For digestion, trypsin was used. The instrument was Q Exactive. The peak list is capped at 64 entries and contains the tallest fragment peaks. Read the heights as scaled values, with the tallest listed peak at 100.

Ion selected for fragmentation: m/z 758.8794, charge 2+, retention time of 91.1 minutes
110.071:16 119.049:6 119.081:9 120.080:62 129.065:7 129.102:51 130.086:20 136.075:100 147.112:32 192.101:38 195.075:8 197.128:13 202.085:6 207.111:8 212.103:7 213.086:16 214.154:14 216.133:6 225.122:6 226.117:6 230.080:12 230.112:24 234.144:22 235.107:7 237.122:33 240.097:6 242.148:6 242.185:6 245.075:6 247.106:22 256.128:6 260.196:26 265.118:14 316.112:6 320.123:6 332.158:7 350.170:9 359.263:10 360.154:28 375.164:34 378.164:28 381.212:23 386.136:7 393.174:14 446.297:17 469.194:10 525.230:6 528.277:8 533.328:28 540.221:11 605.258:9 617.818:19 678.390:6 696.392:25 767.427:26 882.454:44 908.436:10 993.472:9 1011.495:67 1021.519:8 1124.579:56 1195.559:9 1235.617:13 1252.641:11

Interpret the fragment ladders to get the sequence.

The neutral mass is 1515.744 Da for the 2+ precursor at m/z 758.8794.

y ladder, read from the C-terminal end, beginning with water plus a proton (19.018):
y1 147.112: +128.094 = K
y2 260.196: +113.084 = L/I
y3 359.263: +99.067 = V
y4 446.297: +87.034 = S
y5 533.328: +87.031 = S
y6 696.392: +163.064 = Y
y7 767.427: +71.035 = A
y8 882.454: +115.027 = D
y9 1011.495: +129.041 = E
y10 1124.579: +113.084 = L/I
y11 1252.641: +128.062 = Q
Subtract the last y ion from the whole peptide (MH+): 264.11 = a gap that may be T + Y (this step gives no order)

b series, read from the N-terminus, starting from a proton (1.007):
b2 265.118: +264.111 = a gap that may be T + Y (this step gives no order)
b3 393.174: +128.056 = Q

Together the steps give [264.111]QLEDAYSSVLK, with each open stretch written as its mass. L stands for leucine or isoleucine, which have the same mass.

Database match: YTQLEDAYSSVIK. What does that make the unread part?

264.111: YT, 264.111 by calculation
Peptide mass: 1515.746 Da (calculated).

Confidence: 0.99
Assignments: 147.112 = y1, 260.196 = y2, 359.263 = y3, 446.297 = y4, 533.328 = y5, 696.392 = y6, 767.427 = y7, 882.454 = y8, 1011.495 = y9, 1124.579 = y10, 1252.641 = y11, 265.118 = b2, 393.174 = b3, 129.102 = y1-H2O, 130.086 = y1-NH3, 242.185 = y2-H2O, 1235.617 = y11-NH3, 617.818 = y11-H2O^2, 247.106 = b2-H2O, 375.164 = b3-H2O, 237.122 = a2, 207.111 = int. AY-CO, 212.103 = int. TQ-H2O, 214.154 = int. QL-CO, 230.112 = int. TQ, 235.107 = int. AY, 242.148 = int. QL, 245.075 = int. ED, 316.112 = int. EDA, 136.075 = immonium Y